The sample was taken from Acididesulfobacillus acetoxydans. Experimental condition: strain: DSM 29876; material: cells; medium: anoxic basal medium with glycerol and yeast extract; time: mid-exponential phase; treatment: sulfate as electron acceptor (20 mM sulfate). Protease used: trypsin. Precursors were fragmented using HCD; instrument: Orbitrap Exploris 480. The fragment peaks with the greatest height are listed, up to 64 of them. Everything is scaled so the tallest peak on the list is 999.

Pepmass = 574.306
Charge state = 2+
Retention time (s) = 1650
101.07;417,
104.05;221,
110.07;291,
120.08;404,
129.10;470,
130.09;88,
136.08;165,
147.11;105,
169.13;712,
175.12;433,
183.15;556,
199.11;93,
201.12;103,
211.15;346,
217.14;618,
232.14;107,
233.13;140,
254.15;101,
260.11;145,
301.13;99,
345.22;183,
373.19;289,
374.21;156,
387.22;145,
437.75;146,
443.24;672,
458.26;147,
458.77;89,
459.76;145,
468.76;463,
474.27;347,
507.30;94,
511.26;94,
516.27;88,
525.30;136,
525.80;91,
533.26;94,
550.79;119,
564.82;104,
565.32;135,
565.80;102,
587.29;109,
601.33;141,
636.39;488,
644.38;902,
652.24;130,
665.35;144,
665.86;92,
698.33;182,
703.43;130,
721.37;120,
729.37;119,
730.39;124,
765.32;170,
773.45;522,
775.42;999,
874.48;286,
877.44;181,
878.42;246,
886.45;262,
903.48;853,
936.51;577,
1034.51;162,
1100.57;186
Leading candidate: LMQMAVELGR [0.99]
Chemical formula: C48H86N14O14S2 | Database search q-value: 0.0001 | From protein: Pyruvate, phosphate dikinase (DEACI_1288, A0A8S0X7P4) | Protein positions: 815-824 | Neutral mass: 1146.597 Da | Residues the ladder does not order: A5-V6
Peaks accounted for:
175.12  y1 +R
232.14  y2 +G
345.22  y3 +L
474.27  y4 +E
644.38  y6 +AV
775.42  y7 +M
903.48  y8 +Q
1034.51  y9 +M
373.19  b3 +LMQ
886.45  y8-NH3
443.24  y8-H2O²⁺
217.14  a2
565.80  parent-NH3²⁺
101.07  immonium Q
104.05  immonium M